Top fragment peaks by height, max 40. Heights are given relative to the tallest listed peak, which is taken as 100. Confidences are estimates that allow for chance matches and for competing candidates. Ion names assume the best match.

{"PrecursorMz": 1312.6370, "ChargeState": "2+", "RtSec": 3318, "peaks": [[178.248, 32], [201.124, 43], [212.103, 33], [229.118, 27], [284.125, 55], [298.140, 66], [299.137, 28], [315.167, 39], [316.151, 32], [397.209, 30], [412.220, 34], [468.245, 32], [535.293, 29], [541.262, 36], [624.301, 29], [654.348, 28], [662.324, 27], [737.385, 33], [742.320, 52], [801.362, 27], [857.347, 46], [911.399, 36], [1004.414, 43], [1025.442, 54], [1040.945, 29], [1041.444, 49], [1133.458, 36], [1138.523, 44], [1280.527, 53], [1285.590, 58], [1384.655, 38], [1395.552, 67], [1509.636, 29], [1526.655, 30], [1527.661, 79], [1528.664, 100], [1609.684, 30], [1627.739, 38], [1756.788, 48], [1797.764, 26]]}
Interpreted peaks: 535.293 y(5); 911.399 y(8); 1025.442 y(9); 1138.523 y(10); 1285.590 y(11); 1384.655 y(12); 1627.739 y(14); 1756.788 y(15); 412.220 b(4); 654.348 b(6); 737.385 b(7)-H2O; 299.137 int PNS; 315.167 int NSL; 541.262 int PNSLE
Assignment: LPNSLETIENEVFLNC[Carbamidomethyl]TDMSGLK
Estimated probability: 90%
Close rivals: none
Modifications: carbamidomethylation on C16 | Calculated monoisotopic mass: 2623.2510 Da | Precursor error: +3.2 ppm | Share of listed intensity explained: 33% | Bonds covered: 10 of 22 | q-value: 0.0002 | Residues the ladder does not order: L1-S4, L5-E6, T7-I8, N10-E11, C16-D18, M19-K23
Probably co-isolated: EVSLNPGESTTIDFEFDNC[Carbamidomethyl]AYSK (2+), giving 229.118 b(2); 316.151 b(3); 397.209 y(3); 468.245 y(4); 742.320 y(6); 857.347 y(7); 1004.414 y(8); 1133.458 y(9); 1280.527 y(10); 1395.552 y(11); 1609.684 y(13); 1797.764 y(15)

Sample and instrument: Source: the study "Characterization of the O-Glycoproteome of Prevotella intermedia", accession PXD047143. Organism of origin: Prevotella intermedia ATCC 25611 = DSM 20706. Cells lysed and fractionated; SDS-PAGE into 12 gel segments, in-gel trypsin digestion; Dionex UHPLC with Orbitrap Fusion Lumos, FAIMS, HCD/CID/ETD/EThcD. Conditions of this sample: strain: ATCC 25611. The digest was prepared with trypsin. Run on Orbitrap Fusion Lumos.